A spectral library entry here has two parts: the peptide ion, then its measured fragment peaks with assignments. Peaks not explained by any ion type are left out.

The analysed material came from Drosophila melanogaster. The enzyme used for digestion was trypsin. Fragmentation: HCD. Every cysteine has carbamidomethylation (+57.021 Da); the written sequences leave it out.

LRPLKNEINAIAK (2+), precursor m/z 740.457
129.103=93 <y1-H2O>
130.087=28 <y1-NH3>
147.113=63 <y1>
186.088=16 <int(NA)>
200.140=18 <y2-H2O>
201.124=20 <y2-NH3>
218.151=97 <y2>
244.094=27 <int(NE)>
253.167=100 <b2-NH3>
270.194=92 <b2>
299.172=21 <int(INA)>
331.235=24 <y3>
402.272=19 <y4>
480.331=28 <b4>
566.829=24 <b10-NH3++>
575.345=37 <b10++>
629.401=14 <y6>
631.886=17 <b11++>
731.451=17 <prec-H2O++>
731.943=28 <prec-NH3++>
851.515=32 <b7>
964.596=17 <b8>
1078.641=16 <b9>
1121.681=18 <a10>
1149.679=37 <b10>
1210.716=56 <y11>
1234.764=40 <a11>
1262.760=61 <b11>
1333.793=28 <b12>
Confidence: confident

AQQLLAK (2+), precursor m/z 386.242
101.072=39 <imm. Q>
129.103=100 <y1-H2O>
130.087=32 <y1-NH3>
147.113=52 <y1>
183.078=28 <b2-NH3>
200.104=27 <b2>
200.141=11 <y2-H2O>
201.124=11 <y2-NH3>
218.151=44 <y2>
331.236=22 <y3>
355.236=10 <int(QLL)>
444.319=15 <y4>
555.353=28 <y5-NH3>
572.380=34 <y5>
683.413=29 <y6-NH3>
Confidence: confident